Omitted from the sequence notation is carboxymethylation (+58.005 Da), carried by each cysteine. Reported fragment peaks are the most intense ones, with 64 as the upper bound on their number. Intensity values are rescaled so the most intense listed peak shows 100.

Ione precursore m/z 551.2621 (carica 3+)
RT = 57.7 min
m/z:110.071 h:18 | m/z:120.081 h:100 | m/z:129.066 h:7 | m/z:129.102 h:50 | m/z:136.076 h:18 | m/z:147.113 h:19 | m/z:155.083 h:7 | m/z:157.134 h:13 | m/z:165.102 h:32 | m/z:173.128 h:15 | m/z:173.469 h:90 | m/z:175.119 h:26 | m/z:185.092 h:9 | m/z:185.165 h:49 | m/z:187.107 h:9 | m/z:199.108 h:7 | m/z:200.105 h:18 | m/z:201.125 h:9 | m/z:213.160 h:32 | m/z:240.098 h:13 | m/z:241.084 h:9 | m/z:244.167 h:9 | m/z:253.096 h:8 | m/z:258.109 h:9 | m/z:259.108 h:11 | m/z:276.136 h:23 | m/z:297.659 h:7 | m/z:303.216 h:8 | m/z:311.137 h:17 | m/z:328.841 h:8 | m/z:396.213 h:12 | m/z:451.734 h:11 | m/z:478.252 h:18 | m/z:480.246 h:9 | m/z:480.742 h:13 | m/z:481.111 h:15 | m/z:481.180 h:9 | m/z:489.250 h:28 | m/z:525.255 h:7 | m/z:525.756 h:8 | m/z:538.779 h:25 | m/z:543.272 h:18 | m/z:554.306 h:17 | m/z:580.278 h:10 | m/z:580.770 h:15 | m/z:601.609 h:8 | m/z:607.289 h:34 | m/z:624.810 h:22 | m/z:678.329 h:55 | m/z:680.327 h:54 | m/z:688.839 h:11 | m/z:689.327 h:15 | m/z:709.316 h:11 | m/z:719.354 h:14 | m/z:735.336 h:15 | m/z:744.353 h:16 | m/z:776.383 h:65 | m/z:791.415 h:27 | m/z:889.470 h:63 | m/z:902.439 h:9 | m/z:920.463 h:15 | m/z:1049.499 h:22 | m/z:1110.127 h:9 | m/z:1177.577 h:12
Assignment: unknown
Measured neutral mass: 1650.764 Da

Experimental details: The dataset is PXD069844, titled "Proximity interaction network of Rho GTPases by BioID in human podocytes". Derived from Homo sapiens. Sample details: material: immortalized podocytes, streptavidin pulldown; treatment: BioID bait Cdc42; genotype: wild type. Cleavage enzyme: trypsin. What were the spectra measured on? Orbitrap Fusion.